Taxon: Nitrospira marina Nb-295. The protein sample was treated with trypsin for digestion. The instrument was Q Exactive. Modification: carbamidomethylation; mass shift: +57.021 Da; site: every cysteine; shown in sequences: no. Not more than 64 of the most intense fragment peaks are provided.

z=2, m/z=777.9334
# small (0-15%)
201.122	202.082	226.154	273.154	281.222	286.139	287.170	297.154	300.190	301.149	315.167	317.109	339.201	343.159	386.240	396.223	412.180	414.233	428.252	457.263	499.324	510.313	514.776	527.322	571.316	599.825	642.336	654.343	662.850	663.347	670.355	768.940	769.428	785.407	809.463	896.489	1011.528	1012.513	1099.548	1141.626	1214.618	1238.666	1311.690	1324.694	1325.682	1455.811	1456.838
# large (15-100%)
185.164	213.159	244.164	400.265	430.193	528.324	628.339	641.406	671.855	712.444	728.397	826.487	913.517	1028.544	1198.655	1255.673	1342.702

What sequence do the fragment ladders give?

Precursor m/z 777.9334, charge 2+, neutral mass 1553.852 Da.

y series read C-terminus first; origin at water plus a proton (19.018):
y2 244.164: +225.146 = a gap consistent with K + P
y3 400.265: +156.101 = R
y4 528.324: +128.059 = Q
y5 641.406: +113.082 = L/I
y6 712.444: +71.038 = A
y7 826.487: +114.043 = N
y8 913.517: +87.030 = S
y9 1028.544: +115.027 = D
y10 1141.626: +113.082 = L/I
y11 1198.655: +57.029 = G
y12 1255.673: +57.018 = G
y13 1342.702: +87.029 = S
Last y ion to MH+: 212.16 = a gap consistent with L/I + V

b ladder (N-terminus first), start = proton (1.007):
b2 213.159: +212.152 = a gap consistent with L/I + V
b3 300.190: +87.031 = S
b ion 414.233: +114.043 = possibly N, or G + G
b ion 527.322: +113.089 = L/I
b ion 1311.690: +784.368 = a gap that this step does not resolve
Beyond the last b ion, up to the whole peptide (MH+, less water): 225.16 = a gap consistent with K + P

Partial sequence: (212.152 Da)SGGLDSNALQR(225.146 Da). Read L as L or I.

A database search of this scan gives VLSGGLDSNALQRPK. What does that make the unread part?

212.152 = VL (calculated 212.152)
225.146 = PK (calculated 225.148)
Calculated mass 1553.853 Da; observed 1553.852 Da.

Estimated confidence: very strong, 99%
Fragment ions:
- 1342.70: y13+
- 185.16: a2+
- 671.86: y13++
- 1028.54: y9+
- 913.52: y8+
- 213.16: b2+
- 1255.67: y12+
- 400.27: y3+
- 528.32: y4+
- 244.16: y2+
- 728.40: y14++
- 641.41: y5+
- 712.44: y6+
- 826.49: y7+
- 1198.66: y11+
- 628.34: y12++
- 430.19: int. LDSN
- 1141.63: y10+
- 202.08: int. SN
- 414.23: b5+
- 1325.68: y13-NH3+
- 315.17: int. LSGG
- 300.19: b3+
- 1311.69: b13+
- 663.35: y13-NH3++
- 1324.69: y13-H2O+
- 896.49: y8-NH3+
- 499.32: a6+
- 662.85: y13-H2O++
- 343.16: int. GGLD
- 809.46: y7-NH3+
- 386.24: a5+
- 514.78: y9++
- 286.14: int. GLD
- 571.32: y10++
- 457.26: y8++
- 599.83: y11++
- 226.15: y2-H2O+
- 201.12: int. LS
- 317.11: int. DSN
- 396.22: b5-H2O+
- 339.20: b4-H2O+
- 510.31: y4-H2O+
- 527.32: b6+